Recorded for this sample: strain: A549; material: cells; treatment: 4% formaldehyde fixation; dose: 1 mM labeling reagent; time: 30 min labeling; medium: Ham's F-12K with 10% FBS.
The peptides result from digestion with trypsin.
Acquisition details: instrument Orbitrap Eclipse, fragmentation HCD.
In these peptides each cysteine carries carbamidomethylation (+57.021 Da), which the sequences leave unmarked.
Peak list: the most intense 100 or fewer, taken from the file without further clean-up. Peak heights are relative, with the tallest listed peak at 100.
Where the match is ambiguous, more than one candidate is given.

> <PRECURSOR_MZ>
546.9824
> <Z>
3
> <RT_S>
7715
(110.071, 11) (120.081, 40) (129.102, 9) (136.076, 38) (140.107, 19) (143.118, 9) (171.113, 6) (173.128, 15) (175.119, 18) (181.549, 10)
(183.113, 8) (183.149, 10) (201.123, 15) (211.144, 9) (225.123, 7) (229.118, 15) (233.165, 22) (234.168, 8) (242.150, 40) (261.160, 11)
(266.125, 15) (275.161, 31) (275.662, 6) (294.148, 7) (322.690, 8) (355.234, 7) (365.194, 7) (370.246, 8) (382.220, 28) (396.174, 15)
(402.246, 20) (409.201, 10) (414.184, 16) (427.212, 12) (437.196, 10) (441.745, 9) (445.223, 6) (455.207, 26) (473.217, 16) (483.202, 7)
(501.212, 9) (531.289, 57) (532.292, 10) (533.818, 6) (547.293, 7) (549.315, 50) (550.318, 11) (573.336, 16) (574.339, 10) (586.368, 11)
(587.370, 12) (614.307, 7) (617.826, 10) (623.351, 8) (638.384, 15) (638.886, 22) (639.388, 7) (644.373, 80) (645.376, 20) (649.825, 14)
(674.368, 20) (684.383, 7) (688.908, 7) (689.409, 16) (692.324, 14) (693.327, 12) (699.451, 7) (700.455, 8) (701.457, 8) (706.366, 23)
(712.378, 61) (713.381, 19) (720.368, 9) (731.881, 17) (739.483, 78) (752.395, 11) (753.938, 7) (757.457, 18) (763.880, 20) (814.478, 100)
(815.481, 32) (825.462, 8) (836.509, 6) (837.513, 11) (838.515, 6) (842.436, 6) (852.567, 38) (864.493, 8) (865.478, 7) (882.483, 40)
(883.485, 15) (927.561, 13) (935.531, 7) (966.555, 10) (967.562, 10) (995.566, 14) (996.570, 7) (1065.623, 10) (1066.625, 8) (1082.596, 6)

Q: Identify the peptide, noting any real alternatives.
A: HQVK[+56.0262]YLGLLENLR
Confidence: highly likely

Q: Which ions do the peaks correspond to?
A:
- imm H, 110.071
- imm Y, 136.076
- y1, 175.119
- b2, 266.125
- b4²⁺, 275.161
- b4²⁺ isotope, 275.662
- y5²⁺, 322.690
- b3, 365.194
- y3, 402.246
- b7²⁺, 441.745
- y4, 531.289
- y4 isotope, 532.292
- b4, 549.315
- b4 isotope, 550.318
- y5, 644.373
- y5 isotope, 645.376
- a5, 684.383
- b5, 712.378
- b5 isotope, 713.381
- y6, 757.457
- y7, 814.478
- y7 isotope, 815.481
- b6, 825.462
- b7, 882.483
- b7 isotope, 883.485
- y8, 927.561
- b8, 995.566
- b8 isotope, 996.570

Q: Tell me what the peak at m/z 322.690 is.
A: Peak m/z 322.690 -> y5²⁺: the last 5 residues (LENLR), charge 2+.

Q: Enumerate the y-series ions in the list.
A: y1, y3, y4, y5, y6, y7 and y8.

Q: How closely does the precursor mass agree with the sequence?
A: The error is 0.0 ppm, given a calculated m/z of 546.9824.